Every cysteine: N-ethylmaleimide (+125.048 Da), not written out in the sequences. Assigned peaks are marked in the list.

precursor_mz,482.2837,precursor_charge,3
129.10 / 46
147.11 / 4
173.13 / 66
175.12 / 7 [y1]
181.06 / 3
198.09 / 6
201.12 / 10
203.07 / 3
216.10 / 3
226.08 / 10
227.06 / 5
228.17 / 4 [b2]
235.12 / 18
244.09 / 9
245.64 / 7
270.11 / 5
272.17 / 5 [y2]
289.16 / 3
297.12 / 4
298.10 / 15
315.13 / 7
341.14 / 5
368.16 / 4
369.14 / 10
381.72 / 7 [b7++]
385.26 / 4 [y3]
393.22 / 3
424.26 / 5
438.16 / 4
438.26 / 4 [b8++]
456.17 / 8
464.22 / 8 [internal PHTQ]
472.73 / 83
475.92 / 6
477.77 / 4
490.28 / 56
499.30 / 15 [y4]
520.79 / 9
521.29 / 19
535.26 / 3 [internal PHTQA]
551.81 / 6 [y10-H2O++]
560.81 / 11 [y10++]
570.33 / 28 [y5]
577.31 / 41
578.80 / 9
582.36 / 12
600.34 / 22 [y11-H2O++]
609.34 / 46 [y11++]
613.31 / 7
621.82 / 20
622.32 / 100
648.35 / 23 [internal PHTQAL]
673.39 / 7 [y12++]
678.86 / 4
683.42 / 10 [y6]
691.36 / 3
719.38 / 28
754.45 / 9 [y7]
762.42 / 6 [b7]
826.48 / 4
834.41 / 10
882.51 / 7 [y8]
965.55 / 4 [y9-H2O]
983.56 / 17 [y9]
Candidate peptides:
  VKPHTQALANLPR - 0.99
Modified residues: none; Chemical formula: C64H109N21O17; Theoretical neutral mass: 1443.8310 Da; Cleavages seen: 12 of 12; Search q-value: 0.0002; Precursor neutral mass: 1443.829 Da; Residues whose order the peaks leave open: none

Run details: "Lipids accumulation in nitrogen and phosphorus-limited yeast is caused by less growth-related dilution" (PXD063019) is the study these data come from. The study's record names Yarrowia lipolytica and Rhodotorula toruloides. Proteins were cut into peptides with trypsin. The experiment used HCD for fragmentation.